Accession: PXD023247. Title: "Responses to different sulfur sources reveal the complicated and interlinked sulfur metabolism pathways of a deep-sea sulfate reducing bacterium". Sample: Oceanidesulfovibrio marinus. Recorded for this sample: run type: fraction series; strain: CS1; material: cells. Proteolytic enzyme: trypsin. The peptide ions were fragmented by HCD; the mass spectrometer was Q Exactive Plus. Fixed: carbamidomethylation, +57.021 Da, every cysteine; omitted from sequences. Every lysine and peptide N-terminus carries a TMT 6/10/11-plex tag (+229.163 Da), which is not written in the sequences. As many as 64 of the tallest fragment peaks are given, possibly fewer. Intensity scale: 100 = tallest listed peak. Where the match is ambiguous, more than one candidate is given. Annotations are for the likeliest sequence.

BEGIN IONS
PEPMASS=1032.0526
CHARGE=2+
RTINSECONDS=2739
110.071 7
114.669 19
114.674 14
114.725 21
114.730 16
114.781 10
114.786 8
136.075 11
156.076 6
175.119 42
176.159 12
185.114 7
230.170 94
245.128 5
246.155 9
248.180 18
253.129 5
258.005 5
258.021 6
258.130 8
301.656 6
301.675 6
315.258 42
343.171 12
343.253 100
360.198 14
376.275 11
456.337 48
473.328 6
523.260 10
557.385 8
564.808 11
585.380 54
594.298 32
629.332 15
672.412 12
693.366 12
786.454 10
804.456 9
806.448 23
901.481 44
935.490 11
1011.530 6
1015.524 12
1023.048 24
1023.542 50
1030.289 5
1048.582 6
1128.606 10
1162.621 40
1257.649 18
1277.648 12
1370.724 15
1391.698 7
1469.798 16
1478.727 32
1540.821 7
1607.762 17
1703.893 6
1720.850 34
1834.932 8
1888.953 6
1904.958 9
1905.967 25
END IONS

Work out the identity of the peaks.
175.119 → y(1)
246.155 → y(2)
360.198 → y(3)
523.260 → y(4)
594.298 → y(5)
693.366 → y(6)
806.448 → y(7)
935.490 → y(8)
1048.582 → y(9)
1162.621 → y(10)
1277.648 → y(11)
1391.698 → y(12)
1478.727 → y(13)
1607.762 → y(14)
1720.850 → y(15)
343.253 → b(1)
456.337 → b(2)
585.380 → b(3)
672.412 → b(4)
786.454 → b(5)
901.481 → b(6)
1015.524 → b(7)
1128.606 → b(8)
1257.649 → b(9)
1370.724 → b(10)
1469.798 → b(11)
1703.893 → b(13)
343.171 → y(3)-NH3
315.258 → a(1)
557.385 → a(3)
1023.048 → p-H2O²⁺
1023.542 → p-NH3²⁺
136.075 → imm. Y
230.170 → whole tag

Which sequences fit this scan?
ILESNDNLELVAYNAR (very strong, 99%)

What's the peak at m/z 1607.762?
For m/z 1607.762, the assignment is y(14): the last 14 residues (ESNDNLELVAYNAR), charge 1+.

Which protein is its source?
Glyceraldehyde-3-phosphate dehydrogenase (gap, A0A6P1ZG86), residues 20 to 35.

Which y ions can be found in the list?
y1, y2, y3, y4, y5, y6, y7, y8, y9, y10, y11, y12, y13, y14 and y15.